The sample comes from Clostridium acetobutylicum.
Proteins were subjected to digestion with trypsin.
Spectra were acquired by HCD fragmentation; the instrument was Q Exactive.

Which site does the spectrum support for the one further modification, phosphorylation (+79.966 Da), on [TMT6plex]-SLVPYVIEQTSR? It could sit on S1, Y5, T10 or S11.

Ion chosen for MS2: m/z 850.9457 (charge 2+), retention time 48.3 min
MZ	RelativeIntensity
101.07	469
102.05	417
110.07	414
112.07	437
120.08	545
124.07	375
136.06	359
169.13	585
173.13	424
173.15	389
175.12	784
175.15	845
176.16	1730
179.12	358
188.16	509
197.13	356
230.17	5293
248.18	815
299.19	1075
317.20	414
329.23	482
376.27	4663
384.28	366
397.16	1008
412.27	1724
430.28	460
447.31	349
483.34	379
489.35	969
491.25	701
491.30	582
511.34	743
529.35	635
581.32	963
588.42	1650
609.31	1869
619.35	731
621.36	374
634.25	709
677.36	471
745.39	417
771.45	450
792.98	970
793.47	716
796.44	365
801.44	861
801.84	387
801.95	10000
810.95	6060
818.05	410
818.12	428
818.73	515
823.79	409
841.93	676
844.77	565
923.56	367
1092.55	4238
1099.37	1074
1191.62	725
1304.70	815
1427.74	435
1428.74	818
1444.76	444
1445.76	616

The modification resides on S1; written in full, [TMT6plex]-S[Phospho]LVPYVIEQTSR. There is a fit between b1 at 397.16, b3 at 609.31 and y9 at 1092.55 and S1, and none between b1 at 397.16, b3 at 609.31 and y9 at 1092.55 and Y5. b1 at 397.16, b3 at 609.31 and y9 at 1092.55: consistent with S1, not with T10. Judged by b1 at 397.16, b3 at 609.31 and y9 at 1092.55, the fit is to S1 and not to S11.

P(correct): 0.99
Ion assignments: 801.95: p-H3PO4^2, 230.17: tag ion, 1092.55: y9, 609.31: b3, 412.27: b2-H3PO4, 397.16: b1, 581.32: a3, 1304.70: y11, 175.12: y1, 511.34: b3-H3PO4, 1191.62: y10, 491.25: y4, 841.93: p-H2O^2, 101.07: immonium Q, 771.45: b5-H3PO4, 102.05: immonium E